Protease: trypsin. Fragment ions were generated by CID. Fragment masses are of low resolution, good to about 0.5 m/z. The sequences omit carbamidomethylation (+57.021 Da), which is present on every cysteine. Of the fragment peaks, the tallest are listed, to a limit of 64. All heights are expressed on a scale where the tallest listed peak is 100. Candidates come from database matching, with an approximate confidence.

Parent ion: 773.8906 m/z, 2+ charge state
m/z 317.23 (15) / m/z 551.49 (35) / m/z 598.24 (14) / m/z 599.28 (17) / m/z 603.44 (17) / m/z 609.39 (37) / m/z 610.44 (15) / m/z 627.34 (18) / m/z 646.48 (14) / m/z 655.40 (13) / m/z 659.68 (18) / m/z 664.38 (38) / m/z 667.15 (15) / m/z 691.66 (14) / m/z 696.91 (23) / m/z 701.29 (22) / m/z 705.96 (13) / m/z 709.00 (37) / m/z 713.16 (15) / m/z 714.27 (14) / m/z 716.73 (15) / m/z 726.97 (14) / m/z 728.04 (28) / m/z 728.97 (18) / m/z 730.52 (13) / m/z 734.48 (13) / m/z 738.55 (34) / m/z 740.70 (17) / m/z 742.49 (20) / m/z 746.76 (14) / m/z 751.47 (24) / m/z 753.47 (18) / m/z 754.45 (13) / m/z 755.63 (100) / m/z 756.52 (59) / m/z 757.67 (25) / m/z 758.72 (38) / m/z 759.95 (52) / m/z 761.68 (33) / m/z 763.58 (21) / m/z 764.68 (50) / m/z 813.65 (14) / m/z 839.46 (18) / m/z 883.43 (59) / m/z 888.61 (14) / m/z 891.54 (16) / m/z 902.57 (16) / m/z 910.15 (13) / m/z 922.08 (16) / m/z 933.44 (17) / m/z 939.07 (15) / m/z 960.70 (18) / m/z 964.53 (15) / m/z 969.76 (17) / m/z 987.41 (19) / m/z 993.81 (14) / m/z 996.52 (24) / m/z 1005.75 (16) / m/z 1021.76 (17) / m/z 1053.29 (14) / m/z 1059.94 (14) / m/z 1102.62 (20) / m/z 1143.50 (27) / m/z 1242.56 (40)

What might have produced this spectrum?
* (pyro)-QVSEDGGQVLFVGTK, probability 0.99

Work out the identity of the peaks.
{"y5": 551.49, "y6": 664.38, "y7": 763.58, "y8": 891.54, "y10": 1005.75, "b6": 599.28, "b9": 883.43, "b10": 996.52, "b11": 1143.50, "b12": 1242.56, "y6-H2O": 646.48, "y11-H2O": 1102.62, "p-H2O++": 764.68}